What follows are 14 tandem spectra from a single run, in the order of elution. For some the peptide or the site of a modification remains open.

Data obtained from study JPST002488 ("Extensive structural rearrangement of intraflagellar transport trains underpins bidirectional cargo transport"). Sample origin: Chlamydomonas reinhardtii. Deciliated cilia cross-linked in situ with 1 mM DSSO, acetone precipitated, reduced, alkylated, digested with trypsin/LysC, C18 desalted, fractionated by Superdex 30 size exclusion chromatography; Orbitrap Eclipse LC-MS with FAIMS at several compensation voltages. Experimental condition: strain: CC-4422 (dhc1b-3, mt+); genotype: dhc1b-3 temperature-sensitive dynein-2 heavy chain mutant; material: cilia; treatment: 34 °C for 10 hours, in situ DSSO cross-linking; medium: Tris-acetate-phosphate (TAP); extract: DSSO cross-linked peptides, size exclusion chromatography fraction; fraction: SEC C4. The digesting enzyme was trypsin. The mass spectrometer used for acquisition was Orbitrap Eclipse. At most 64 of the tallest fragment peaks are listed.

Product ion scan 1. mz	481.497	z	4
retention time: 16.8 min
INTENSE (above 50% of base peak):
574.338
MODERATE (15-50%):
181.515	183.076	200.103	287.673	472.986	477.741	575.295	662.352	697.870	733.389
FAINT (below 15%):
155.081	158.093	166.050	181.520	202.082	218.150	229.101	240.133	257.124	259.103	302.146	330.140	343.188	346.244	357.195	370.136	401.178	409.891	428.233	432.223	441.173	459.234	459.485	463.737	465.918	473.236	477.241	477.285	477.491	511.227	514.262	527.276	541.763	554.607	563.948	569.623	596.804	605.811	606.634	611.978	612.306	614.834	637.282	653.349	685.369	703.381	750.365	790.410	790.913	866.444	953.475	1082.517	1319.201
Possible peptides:
1. AQGSNAAIKESYEPMKAK (99%)
Molecular formula: C82H135N23O28S | Bond coverage: 16 of 17 | Protein match: threonine synthase (CHLRE_10g451900v5, A8HZZ1) | Order not fixed by the main ion series: A17-K18
Marked peaks: y2 (218.15), y3 (346.24), y4 (477.29), y5 (574.34), y5++ (287.67), y6 (703.38), y7 (866.44), y8 (953.48), y8++ (477.24), y9 (1082.52), y9++ (541.76), y10++ (605.81), y11++ (662.35), y12++ (697.87), y13++ (733.39), y14++ (790.41), y14+++ (527.28), y16+++ (575.30), y17++++ (463.74), b2 (200.10), b3 (257.12), y6-H2O (685.37), y6-H2O++ (343.19), y10-H2O++ (596.80), y11-H2O++ (653.35), b2-NH3 (183.08), b5-NH3 (441.17), b6-H2O (511.23), int(SN) (202.08), int(PM) (229.10), int(GSN) (259.10), int(GSNA) (330.14), int(PMK) (357.20), int(PMKA) (428.23), y14++ isotope (790.91)

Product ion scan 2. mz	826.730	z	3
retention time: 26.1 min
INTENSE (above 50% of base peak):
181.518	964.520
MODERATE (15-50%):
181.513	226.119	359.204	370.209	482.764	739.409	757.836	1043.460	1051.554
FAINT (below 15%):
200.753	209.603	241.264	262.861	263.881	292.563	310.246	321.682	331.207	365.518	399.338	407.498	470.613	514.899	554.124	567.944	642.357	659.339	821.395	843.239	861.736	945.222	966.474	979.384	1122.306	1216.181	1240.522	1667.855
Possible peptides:
1. QQTTGPNGMQQQQSPQPPSVSPR (90%)
Molecular formula: C101H164N34O37S | Bond coverage: 6 of 22 | Protein match: Uncharacterized protein (CHLRE_06g308000v5, A0A2K3DRH4) | Order not fixed by the main ion series: Q1-Q10, P15-Q16, P18-V20, S21-R23
Marked peaks: y3 (359.20), y6 (642.36), y6++ (321.68), y7 (739.41), y7++ (370.21), y9 (964.52), y9++ (482.76), y10 (1051.55), b10 (1043.46)

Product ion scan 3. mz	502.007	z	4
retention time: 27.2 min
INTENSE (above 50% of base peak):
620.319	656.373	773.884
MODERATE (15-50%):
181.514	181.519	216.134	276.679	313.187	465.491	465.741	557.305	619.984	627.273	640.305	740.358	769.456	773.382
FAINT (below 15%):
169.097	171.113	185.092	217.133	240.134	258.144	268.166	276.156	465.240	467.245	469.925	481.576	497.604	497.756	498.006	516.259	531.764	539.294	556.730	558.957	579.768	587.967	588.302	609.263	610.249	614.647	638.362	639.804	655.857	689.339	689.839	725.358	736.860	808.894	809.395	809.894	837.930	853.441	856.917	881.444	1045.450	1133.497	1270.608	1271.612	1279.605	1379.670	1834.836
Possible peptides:
1. FPSKPAVSEEC[Carbamidomethyl]RDLIEK (99%)
Molecular formula: C87H141N23O29S | Bond coverage: 9 of 16 | Protein match: Phototropin (PHOT, Q8LPD9) | Order not fixed by the main ion series: P2-K4, S8-E9, C11-L14, E16-K17
Marked peaks: y2 (276.16), y7++ (467.25), y8++ (531.76), y10++ (639.80), y11++ (689.34), y13++ (773.38), y16+++ (619.98), y16++++ (465.24), b5 (557.31), b14++ (808.89), y2-H2O (258.14), b5-H2O (539.29), b15-NH3++ (856.92), a2 (217.13), b14++ isotope (809.40), b14++ 2nd isotope (809.89)

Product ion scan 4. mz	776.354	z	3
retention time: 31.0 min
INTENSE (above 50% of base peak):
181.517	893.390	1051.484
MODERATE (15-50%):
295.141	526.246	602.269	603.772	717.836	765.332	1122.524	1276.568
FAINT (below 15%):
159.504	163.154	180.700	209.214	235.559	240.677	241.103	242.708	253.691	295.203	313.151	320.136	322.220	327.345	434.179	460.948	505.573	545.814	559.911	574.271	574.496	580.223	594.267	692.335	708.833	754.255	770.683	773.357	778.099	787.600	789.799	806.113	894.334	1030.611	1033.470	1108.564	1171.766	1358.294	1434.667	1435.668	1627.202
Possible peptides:
1. [Gln->pyro-Glu]-QAHGGPAYQPNTAPFDGTSHYK (90%)
Molecular formula: C104H143N29O33 | Bond coverage: 8 of 21 | Protein match: Uncharacterized protein (CHLRE_14g613550v5, A0A2K3CXE3) | Order not fixed by the main ion series: Q1-H3, P6-A7, P10-T12, P14-D16, G17-K22
Marked peaks: y6 (692.34), y9 (1051.48), y9++ (526.25), y10 (1122.52), y13 (1434.67), y13++ (717.84), b3 (320.14), b5 (434.18), b7 (602.27), b8 (765.33), b9 (893.39), b13 (1276.57), y9-H2O (1033.47), y11-NH3++ (603.77), y13-H2O++ (708.83), y14-NH3++ (773.36), b12-H2O++ (594.27), a7 (574.27), prec-NH3+++ (770.68), int(PNT-H2O) (295.14), int(PNT) (313.15), y13 isotope (1435.67)

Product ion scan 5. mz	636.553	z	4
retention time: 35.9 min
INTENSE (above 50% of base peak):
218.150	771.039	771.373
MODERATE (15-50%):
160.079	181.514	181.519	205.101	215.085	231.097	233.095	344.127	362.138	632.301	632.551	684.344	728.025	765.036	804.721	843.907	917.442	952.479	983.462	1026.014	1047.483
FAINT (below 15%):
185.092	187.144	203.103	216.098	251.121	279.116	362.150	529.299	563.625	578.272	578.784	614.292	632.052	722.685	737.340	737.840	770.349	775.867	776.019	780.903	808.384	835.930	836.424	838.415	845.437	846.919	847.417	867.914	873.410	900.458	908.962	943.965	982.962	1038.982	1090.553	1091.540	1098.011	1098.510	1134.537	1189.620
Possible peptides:
1. MTEMFSQQNEKVEFERPVDAK (99%)
Molecular formula: C109H171N29O37S2 | Bond coverage: 12 of 20 | Protein match: Dynein gamma chain, flagellar outer arm (ODA2, Q39575) | Order not fixed by the main ion series: N9-K11, E13-R16, P17-D19, A20-K21
Marked peaks: y2 (218.15), y5 (529.30), y9 (1090.55), y10 (1189.62), y13++ (780.90), y14+++ (563.63), y15++ (908.96), y16++ (952.48), y17++ (1026.01), y17+++ (684.34), y18++ (1091.54), y18+++ (728.03), y19+++ (771.04), y20+++ (804.72), b2 (233.10), b3 (362.14), b19+++ (776.02), y14-H2O++ (835.93), y14-NH3++ (836.42), y15-NH3++ (900.46), y16-NH3++ (943.97), b2-H2O (215.09), b3-H2O (344.13), b17-H2O++ (1047.48), a2 (205.10), prec-H2O++++ (632.05), prec-NH3++++ (632.30), int(TE-CO) (203.10), int(SQ) (216.10), int(TE) (231.10), int(MF-CO) (251.12), int(MF) (279.12), prec-NH3++++ isotope (632.55), y19+++ isotope (771.37)

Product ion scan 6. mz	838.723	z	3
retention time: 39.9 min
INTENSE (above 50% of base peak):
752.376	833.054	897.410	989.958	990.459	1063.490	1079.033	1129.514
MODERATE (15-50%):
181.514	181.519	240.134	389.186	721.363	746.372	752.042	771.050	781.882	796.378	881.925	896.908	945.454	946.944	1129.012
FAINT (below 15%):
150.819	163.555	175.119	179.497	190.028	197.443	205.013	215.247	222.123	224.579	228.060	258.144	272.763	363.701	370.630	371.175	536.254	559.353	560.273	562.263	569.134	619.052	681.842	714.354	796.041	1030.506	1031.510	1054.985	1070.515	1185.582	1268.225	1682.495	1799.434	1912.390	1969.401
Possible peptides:
1. EKMFSVDDSNPALSDRSPESFR (90%)
Molecular formula: C106H164N30O39S | Bond coverage: 6 of 21 | Protein match: Intraflagellar transport protein 121 (CHLRE_11g475000v5, A8JFR3) | Order not fixed by the main ion series: E1-K2, S5-D8, S9-R16, S17-F21
Marked peaks: y1 (175.12), y14++ (781.88), y18++ (989.96), y19++ (1063.49), y20++ (1129.01), b2 (258.14), b3 (389.19), b4 (536.25), b16++ (896.91), y19-NH3++ (1054.99), b2-H2O (240.13), b3-H2O (371.18), prec-NH3+++ (833.05), y18++ isotope (990.46), y20++ isotope (1129.51)

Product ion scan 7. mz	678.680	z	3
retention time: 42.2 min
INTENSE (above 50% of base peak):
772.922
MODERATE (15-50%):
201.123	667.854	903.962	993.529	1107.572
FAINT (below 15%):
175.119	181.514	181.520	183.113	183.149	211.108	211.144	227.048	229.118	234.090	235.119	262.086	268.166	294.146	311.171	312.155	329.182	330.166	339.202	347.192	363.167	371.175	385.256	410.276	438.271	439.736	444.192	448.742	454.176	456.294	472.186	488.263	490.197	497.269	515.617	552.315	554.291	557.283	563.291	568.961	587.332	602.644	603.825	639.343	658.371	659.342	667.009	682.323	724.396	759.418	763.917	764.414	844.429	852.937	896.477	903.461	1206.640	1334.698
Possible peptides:
1. EVTC[Carbamidomethyl]PIGAVNPHTAMAPLR (99%)
Molecular formula: C87H144N26O26S2 | Bond coverage: 16 of 18 | Protein match: Flagellar associated protein (CHLRE_16g654150v5, A0A2K3CT22) | Order not fixed by the main ion series: E1-V2, P17-L18
Marked peaks: y1 (175.12), y3 (385.26), y4 (456.29), y5 (587.33), y6 (658.37), y7 (759.42), y8 (896.48), y8++ (448.74), y9 (993.53), y9++ (497.27), y10 (1107.57), y10++ (554.29), y11 (1206.64), y11++ (603.83), y12++ (639.34), y13 (1334.70), y13++ (667.85), y14++ (724.40), y15++ (772.92), y16++ (852.94), y16+++ (568.96), y17++ (903.46), y17+++ (602.64), b2 (229.12), b3 (330.17), b4 (490.20), y8-H2O++ (439.74), y9-H2O++ (488.26), y13-NH3++ (659.34), y15-H2O++ (763.92), y15-NH3++ (764.41), y16-NH3++ (844.43), b2-H2O (211.11), b3-H2O (312.16), b4-H2O (472.19), b6-H2O (682.32), a2 (201.12), int(PI-CO) (183.15), int(PI) (211.14), int(TC[Carbamidomethyl]-CO) (234.09), int(PH) (235.12), int(TC[Carbamidomethyl]) (262.09), int(PIG) (268.17), int(VNP) (311.17), int(PIGA) (339.20), int(C[Carbamidomethyl]PI) (371.18), int(PIGAV) (438.27), int(PIGAVN) (552.32), y17++ isotope (903.96)

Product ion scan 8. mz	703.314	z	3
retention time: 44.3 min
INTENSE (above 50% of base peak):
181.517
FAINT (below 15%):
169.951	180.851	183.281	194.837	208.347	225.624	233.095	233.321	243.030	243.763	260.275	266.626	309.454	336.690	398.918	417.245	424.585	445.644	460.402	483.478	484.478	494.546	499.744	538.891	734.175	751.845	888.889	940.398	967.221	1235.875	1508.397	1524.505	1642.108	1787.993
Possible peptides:
1. MTVGSMTGAVDM[Oxidation]YDAC[Carbamidomethyl]VKR (40%)
2. MTVGSM[Oxidation]TGAVDMYDAC[Carbamidomethyl]VKR (15%)
Marked peaks (best match): y16++ (888.89), b2 (233.10)

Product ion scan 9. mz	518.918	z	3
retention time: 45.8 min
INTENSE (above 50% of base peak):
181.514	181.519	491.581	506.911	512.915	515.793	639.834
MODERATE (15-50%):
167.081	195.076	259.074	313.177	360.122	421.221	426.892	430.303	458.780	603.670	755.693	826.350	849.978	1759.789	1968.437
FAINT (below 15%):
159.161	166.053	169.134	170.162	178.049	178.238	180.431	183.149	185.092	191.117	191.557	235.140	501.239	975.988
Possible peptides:
1. EM[Oxidation]TM[Oxidation]DEVEKGLIK (90%)
Molecular formula: C64H111N15O25S2 | Bond coverage: 3 of 12 | Protein match: Tektin (CHLREDRAFT_24358, A8J8F6) | Order not fixed by the main ion series: E1-M2, T3-M4, D5-K9, G10-K13
Marked peaks: y4 (430.30), y9++ (515.79), y11++ (639.83), y11+++ (426.89), b2-H2O (259.07), b3-H2O (360.12), prec-H2O+++ (512.92)

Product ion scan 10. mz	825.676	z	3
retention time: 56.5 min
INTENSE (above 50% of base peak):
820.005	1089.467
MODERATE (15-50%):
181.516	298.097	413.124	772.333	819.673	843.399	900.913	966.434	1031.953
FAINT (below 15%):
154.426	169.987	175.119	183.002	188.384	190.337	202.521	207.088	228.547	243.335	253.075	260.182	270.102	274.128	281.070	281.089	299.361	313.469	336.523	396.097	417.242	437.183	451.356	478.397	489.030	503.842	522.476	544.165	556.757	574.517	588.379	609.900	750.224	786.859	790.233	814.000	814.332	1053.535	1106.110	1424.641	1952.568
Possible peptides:
1. C[Carbamidomethyl]HDMMDLMSTC[Carbamidomethyl]MQFNRLER (90%)
Molecular formula: C98H159N31O32S6 | Bond coverage: 9 of 18 | Order not fixed by the main ion series: M8-R16, L17-E18
Marked peaks: y1 (175.12), y3 (417.24), y12++ (786.86), y13++ (843.40), y14++ (900.91), y15++ (966.43), y16++ (1031.95), y17++ (1089.47), y18+++ (772.33), b2 (298.10), b3 (413.12), b4 (544.17), b6 (790.23), y11-NH3 (1424.64), a2 (270.10), prec-H2O+++ (819.67), prec-NH3+++ (820.01)

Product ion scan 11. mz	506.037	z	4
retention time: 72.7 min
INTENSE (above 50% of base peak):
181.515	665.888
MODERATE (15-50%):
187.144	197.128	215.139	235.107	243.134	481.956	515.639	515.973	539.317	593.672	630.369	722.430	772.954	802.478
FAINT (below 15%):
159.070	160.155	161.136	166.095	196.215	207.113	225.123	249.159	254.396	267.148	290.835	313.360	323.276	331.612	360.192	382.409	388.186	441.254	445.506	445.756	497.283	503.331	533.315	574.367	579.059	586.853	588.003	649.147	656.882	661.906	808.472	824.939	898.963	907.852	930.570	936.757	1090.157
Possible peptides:
1. ELYATIASLEKDIASLKR (99%)
Molecular formula: C90H153N23O29 | Bond coverage: 11 of 17 | Protein match: Uncharacterized protein (CHLRE_04g217914v5, A0A2K3DTF4) | Order not fixed by the main ion series: E1-L2, L9-E10, D12-I13, S15-R18
Marked peaks: y4 (503.33), y5 (574.37), y7 (802.48), y8 (930.57), y10++ (586.85), y11++ (630.37), y12++ (665.89), y13++ (722.43), y13+++ (481.96), y14++ (772.95), y14+++ (515.64), y15++ (808.47), y15+++ (539.32), y16+++ (593.67), y16++++ (445.51), b2 (243.13), y12-H2O++ (656.88), b2-H2O (225.12), b3-H2O (388.19), a2 (215.14), int(YA-CO) (207.11), int(YA) (235.11), y16++++ isotope (445.76), y14+++ isotope (515.97)

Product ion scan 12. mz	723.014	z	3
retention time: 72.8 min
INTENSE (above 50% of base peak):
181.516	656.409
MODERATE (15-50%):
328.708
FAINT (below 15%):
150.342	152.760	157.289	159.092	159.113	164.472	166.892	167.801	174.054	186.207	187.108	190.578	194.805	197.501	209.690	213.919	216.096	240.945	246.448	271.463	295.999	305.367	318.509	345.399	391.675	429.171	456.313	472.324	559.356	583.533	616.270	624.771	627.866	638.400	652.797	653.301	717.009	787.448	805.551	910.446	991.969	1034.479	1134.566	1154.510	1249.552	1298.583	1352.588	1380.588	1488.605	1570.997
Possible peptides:
1. VSWGSYHAITDM[Oxidation]M[Oxidation]PSLALR (75%)
2. VSW[Oxidation]GSYHAITDM[Oxidation]MPSLALR (10%)
Protein match: Ion transport domain-containing protein (CHLRE_10g434600v5, A0A2K3DA34)
Marked peaks (best match): y4 (472.32), y5 (559.36), y6 (656.41), y6++ (328.71), y18++ (1034.48), b2 (187.11), y6-H2O (638.40), a2 (159.11), prec-H2O+++ (717.01), immonium W (159.09)

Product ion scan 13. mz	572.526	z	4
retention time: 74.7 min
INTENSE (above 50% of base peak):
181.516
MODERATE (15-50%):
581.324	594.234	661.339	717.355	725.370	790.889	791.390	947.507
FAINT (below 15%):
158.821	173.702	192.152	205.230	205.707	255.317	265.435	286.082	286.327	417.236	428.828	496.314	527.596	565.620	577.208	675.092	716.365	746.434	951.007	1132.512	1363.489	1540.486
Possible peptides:
1. NMYNAIMQC[Carbamidomethyl]TLNSLQAMKR (90%)
Molecular formula: C94H159N29O29S4 | Bond coverage: 8 of 18 | Protein match: Dynein gamma chain, flagellar outer arm (ODA2, Q39575) | Order not fixed by the main ion series: N1-A5, T10-L11, L14-R19
Marked peaks: y6 (746.43), y7++ (417.24), y8 (947.51), y10++ (581.32), y11++ (661.34), y12++ (725.37), y13++ (790.89), y13+++ (527.60), b5 (594.23), y12-H2O++ (716.37), b5-NH3 (577.21), y13++ isotope (791.39)

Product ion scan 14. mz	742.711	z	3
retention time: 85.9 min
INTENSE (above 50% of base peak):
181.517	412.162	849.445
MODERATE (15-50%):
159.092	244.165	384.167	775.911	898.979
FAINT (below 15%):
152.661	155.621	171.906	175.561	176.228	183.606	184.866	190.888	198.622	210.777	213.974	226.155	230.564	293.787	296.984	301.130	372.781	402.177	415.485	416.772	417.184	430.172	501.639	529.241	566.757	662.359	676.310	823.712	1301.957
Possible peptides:
1. EGGWVFLDNVHLMQGWIPK (60%)
Marked peaks: y2 (244.17), y13++ (775.91), y14++ (849.45), y15++ (898.98), b4 (430.17), b5 (529.24), b6 (676.31), y2-H2O (226.16), b4-H2O (412.16), a4 (402.18), int(GGW) (301.13), immonium W (159.09)